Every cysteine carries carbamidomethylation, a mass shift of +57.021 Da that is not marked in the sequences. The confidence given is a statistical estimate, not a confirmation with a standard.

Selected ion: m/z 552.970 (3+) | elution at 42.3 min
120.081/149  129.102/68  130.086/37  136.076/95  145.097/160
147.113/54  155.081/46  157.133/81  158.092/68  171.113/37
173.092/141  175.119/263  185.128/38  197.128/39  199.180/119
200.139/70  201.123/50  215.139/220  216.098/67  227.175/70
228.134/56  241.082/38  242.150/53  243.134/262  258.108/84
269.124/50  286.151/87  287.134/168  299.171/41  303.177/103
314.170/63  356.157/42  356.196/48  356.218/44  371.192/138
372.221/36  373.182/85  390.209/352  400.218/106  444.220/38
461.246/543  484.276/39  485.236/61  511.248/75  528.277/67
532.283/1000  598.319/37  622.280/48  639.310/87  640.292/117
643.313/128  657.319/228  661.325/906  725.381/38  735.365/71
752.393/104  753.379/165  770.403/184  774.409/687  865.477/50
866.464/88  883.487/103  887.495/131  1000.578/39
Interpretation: TANLQELILEAASQR
Reliability: 99%
Modifications: none; Explained intensity: 89%; Bonds covered: 13 of 14; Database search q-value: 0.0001; Taxon: Methanothermobacter thermautotrophicus; Measured neutral mass: 1655.888 Da
Fragment ions:
145.097,a2
155.081,b2-H2O
158.092,y1-NH3
173.092,b2
175.119,y1
199.180,internal LI-CO
200.139,internal NL-CO
215.139,internal EL-CO
216.098,internal SQ
227.175,internal LI
228.134,internal NL
242.150,internal LQ
243.134,internal EL
258.108,internal QE
269.124,b3-H2O
286.151,y2-NH3
287.134,b3
299.171,internal ANL
303.177,y2
314.170,internal LEA
356.218,internal ELI
371.192,internal LQE
372.221,a4
373.182,y3-NH3
390.209,y3
400.218,b4
444.220,y4-NH3
461.246,y4
484.276,internal LQEL
485.236,internal NLQE
511.248,b5-NH3
528.277,b5
532.283,y5
639.310,b6-H2O
640.292,b6-NH3
643.313,y6-H2O
657.319,b6
661.325,y6
752.393,b7-H2O
753.379,b7-NH3
770.403,b7
774.409,y7
865.477,b8-H2O
866.464,b8-NH3
883.487,b8
887.495,y8
1000.578,y9

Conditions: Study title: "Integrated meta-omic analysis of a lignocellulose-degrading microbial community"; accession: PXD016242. Digestion enzyme: trypsin. Which instrument and fragmentation? Q Exactive and HCD.